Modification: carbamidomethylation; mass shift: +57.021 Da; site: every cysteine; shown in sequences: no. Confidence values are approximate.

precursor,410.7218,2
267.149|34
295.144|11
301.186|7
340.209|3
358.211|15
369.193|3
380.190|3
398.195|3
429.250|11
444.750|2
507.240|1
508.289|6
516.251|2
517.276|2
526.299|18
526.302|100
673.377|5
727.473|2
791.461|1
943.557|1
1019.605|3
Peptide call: FFPAGPGK - 0.99
Elemental formula: C41H57N9O9 | Calculated monoisotopic mass: 819.4279 Da | Mass error: +1.4 ppm | Matched intensity: 43% | Cleavages seen: 5 of 7 | Stretches of unproven order: P6-K8
Labelled peaks: a2 = 267.149, y6 = 526.299, y4 = 358.211, b2 = 295.144, y5 = 429.250, y3 = 301.186, y7 = 673.377

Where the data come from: The biological source of the sample is Xenopus laevis. Sample conditions: material: chromatin immunoprecipitate from sperm nuclei replicated in egg extract; extract: formaldehyde cross-linked chromatin immunoprecipitation, in-gel tryptic digest. The peptides result from digestion with trypsin. Instrument = TripleTOF 4600.